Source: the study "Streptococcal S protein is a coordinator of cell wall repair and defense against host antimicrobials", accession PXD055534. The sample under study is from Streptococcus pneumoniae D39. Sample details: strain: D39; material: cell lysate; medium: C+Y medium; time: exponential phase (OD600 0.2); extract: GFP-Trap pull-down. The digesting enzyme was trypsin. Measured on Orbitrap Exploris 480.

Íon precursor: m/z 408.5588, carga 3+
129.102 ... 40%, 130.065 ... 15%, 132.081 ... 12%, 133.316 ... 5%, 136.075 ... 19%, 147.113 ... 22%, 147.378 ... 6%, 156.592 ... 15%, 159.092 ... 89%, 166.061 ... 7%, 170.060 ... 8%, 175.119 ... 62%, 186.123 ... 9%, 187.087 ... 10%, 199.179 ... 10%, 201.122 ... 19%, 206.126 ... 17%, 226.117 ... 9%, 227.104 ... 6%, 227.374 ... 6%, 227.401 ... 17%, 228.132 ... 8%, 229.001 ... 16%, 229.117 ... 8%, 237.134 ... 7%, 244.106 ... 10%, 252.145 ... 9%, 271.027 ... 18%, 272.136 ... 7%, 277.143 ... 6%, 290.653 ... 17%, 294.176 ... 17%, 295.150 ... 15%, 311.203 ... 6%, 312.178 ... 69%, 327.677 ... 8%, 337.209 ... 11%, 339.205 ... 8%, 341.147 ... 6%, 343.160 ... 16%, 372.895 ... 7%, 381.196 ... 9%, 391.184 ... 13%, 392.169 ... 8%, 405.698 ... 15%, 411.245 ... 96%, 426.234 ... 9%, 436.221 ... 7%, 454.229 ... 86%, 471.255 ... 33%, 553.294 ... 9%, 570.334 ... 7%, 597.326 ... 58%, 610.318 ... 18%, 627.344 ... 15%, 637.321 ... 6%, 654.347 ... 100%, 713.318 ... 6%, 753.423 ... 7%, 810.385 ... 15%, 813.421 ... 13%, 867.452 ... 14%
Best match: KDLNVGWVHR, confident, 99%
PTMs: none | Molecular formula: C55H86N18O14 | Explained intensity: 69% | Bonds covered: 7 of 9 | Protein match: 1,4-beta-N-acetylmuramidase, putative (lytC, A0A0H2ZNC0) | Order taken from the database: K1-L3
Identified fragments:
| m/z | ion |
|---|---|
| 156.592 | y2^2 |
| 159.092 | W immonium |
| 175.119 | y1 |
| 201.122 | int. DL-CO |
| 206.126 | y3^2 |
| 226.117 | b2-H2O |
| 227.104 | b2-NH3 |
| 228.132 | int. LN |
| 229.117 | int. DL |
| 237.134 | int. VH |
| 244.106 | int. GW |
| 290.653 | y4-NH3^2 |
| 295.150 | y2-NH3 |
| 312.178 | y2 |
| 327.677 | y5^2 |
| 339.205 | b3-H2O |
| 343.160 | int. DLN |
| 411.245 | y3 |
| 454.229 | b4-NH3 |
| 471.255 | b4 |
| 553.294 | b5-NH3 |
| 597.326 | y4 |
| 610.318 | b6-NH3 |
| 627.344 | b6 |
| 637.321 | y5-NH3 |
| 654.347 | y5 |
| 753.423 | y6 |
| 813.421 | b7 |
| 867.452 | y7 |